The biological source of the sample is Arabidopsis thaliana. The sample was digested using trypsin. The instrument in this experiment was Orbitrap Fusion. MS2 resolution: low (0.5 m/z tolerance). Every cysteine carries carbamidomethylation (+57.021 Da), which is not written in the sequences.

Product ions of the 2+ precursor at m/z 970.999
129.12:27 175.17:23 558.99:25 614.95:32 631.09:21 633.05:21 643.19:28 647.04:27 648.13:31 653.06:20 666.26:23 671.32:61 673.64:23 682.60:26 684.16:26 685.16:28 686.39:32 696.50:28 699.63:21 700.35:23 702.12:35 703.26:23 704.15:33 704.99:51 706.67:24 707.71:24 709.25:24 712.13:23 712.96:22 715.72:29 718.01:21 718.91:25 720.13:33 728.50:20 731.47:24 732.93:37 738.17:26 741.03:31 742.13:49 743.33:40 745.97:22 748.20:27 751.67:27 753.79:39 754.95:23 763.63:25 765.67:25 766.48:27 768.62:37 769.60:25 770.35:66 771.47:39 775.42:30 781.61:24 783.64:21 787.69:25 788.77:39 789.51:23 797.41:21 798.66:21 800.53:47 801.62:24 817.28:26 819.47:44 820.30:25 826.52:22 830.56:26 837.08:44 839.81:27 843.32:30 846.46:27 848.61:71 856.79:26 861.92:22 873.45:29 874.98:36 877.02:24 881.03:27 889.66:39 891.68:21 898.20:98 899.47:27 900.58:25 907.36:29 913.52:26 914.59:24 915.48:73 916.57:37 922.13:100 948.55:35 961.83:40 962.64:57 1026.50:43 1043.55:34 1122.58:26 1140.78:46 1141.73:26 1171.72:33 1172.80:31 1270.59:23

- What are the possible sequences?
  TSDTEHVKKPITNDEVK
Confidence in the match: 99%

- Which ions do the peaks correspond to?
  915.48 y(8), 848.61 b(15) 2+, 770.35 b(7), 671.32 b(6), 819.47 y(14) 2+, 1026.50 b(9), 961.83 prec-H2O 2+, 771.47 b(7) isotope, 916.57 y(8) isotope, 1043.55 y(9), 1171.72 y(10), 1172.80 y(10) isotope, 643.19 a(6), 129.12 y(1)-H2O, 877.02 y(15) 2+, 1270.59 y(11)

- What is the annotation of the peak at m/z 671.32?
  The signal at m/z 671.32 corresponds to b(6), namely the first 6 residues (TSDTEH), charge 1+.

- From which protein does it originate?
  GLABROUS1 enhancer-binding protein-like (GEBPL, Q9SB42), residues 114 to 130; the same sequence is also encoded elsewhere (other genes: 1).

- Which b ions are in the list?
  b6, b7, b9 and b15.